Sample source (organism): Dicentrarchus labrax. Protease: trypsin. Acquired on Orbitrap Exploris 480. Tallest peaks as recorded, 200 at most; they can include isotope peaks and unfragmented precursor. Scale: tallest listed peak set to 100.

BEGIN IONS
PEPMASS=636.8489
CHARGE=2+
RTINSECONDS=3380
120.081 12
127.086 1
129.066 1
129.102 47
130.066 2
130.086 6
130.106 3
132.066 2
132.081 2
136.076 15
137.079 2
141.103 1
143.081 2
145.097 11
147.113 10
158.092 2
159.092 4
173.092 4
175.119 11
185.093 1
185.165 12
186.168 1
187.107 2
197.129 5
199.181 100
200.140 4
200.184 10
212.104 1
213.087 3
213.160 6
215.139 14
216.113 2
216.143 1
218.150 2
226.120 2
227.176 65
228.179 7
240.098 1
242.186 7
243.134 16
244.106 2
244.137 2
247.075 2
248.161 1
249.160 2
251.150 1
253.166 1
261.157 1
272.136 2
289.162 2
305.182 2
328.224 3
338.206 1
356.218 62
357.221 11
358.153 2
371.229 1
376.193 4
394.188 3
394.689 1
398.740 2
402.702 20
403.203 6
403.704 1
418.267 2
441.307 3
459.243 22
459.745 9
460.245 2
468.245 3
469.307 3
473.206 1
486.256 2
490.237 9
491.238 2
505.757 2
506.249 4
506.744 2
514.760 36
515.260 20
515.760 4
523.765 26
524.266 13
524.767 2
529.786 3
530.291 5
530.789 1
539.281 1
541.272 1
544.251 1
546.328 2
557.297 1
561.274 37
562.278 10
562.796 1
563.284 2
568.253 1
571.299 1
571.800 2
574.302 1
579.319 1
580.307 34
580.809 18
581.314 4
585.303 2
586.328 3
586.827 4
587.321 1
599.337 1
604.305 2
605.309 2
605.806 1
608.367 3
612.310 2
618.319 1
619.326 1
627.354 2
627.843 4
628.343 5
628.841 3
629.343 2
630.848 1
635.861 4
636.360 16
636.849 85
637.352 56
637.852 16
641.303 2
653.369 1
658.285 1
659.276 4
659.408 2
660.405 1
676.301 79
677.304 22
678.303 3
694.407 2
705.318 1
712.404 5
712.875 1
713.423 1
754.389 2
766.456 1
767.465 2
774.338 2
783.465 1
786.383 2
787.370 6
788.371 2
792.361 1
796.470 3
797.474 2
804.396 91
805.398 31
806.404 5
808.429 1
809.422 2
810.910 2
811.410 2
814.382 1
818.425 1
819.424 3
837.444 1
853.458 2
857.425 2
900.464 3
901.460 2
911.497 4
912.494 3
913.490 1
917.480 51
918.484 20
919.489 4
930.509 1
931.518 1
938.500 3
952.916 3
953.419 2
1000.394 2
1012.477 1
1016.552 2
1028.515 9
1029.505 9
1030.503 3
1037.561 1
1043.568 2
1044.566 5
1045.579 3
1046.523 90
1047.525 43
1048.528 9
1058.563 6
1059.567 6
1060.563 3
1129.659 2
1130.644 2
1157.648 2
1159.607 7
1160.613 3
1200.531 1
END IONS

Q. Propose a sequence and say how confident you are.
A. IIEIKDANSNR
ID confidence: high

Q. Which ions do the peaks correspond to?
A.
- y1-NH3, 158.092
- y1, 175.119
- a2, 199.181
- a2 13C, 200.184
- IE-CO internal, 215.139
- IE-CO internal 13C, 216.143
- b2, 227.176
- b2 13C, 228.179
- IK internal, 242.186
- IE internal, 243.134
- IE internal 13C, 244.137
- y2-NH3, 272.136
- y2, 289.162
- a3, 328.224
- b3-H2O, 338.206
- b3, 356.218
- b3 13C, 357.221
- EIK internal, 371.229
- y3, 376.193
- y7-NH3++, 394.188
- y7-NH3++ 13C, 394.689
- y7++, 402.702
- y7++ 13C, 403.203
- y7++ 13C2, 403.704
- a4, 441.307
- y8++, 459.243
- y8++ 13C, 459.745
- y8++ 13C2, 460.245
- b4, 469.307
- y4-NH3, 473.206
- EIKD internal, 486.256
- y4, 490.237
- y4 13C, 491.238
- y9-H2O++, 514.760
- y9-H2O++ 13C, 515.260
- y9-H2O++ 13C2, 515.760
- y9++, 523.765
- y9++ 13C, 524.266
- y9++ 13C2, 524.767
- y5-NH3, 544.251
- y5, 561.274
- y5 13C, 562.278
- y5 13C2, 563.284
- y10-H2O++, 571.299
- y10-NH3++, 571.800
- y10++, 580.307
- y10++ 13C, 580.809
- y10++ 13C2, 581.314
- prec-H2O++, 627.843
- prec-H2O++ 13C, 628.343
- prec-H2O++ 13C2, 628.841
- prec-H2O++ 13C3, 629.343
- prec++, 636.849
- prec++ 13C, 637.352
- prec++ 13C2, 637.852
- y6-H2O, 658.285
- y6-NH3, 659.276
- y6, 676.301
- y6 13C, 677.304
- y6 13C2, 678.303
- b6-H2O, 694.407
- b7, 783.465
- y7-H2O, 786.383
- y7-NH3, 787.370
- y7-NH3 13C, 788.371
- y7, 804.396
- y7 13C, 805.398
- y7 13C2, 806.404
- y8, 917.480
- y8 13C, 918.484
- y8 13C2, 919.489
- y9-H2O, 1028.515
- y9-NH3, 1029.505
- y9-NH3 13C, 1030.503
- y9, 1046.523
- y9 13C, 1047.525
- y9 13C2, 1048.528
- y10, 1159.607
- y10 13C, 1160.613

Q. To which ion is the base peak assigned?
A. The peak at m/z 199.181 is the ion a2, which here means the first 2 residues (II), charge 1+, minus CO.

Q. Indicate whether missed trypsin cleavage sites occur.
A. Cleavage was missed after K5, for a total of 1.

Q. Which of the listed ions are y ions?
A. y1, y2, y3, y4, y5, y6, y7, y8, y9 and y10.

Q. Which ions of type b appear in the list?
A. b2, b3, b4 and b7.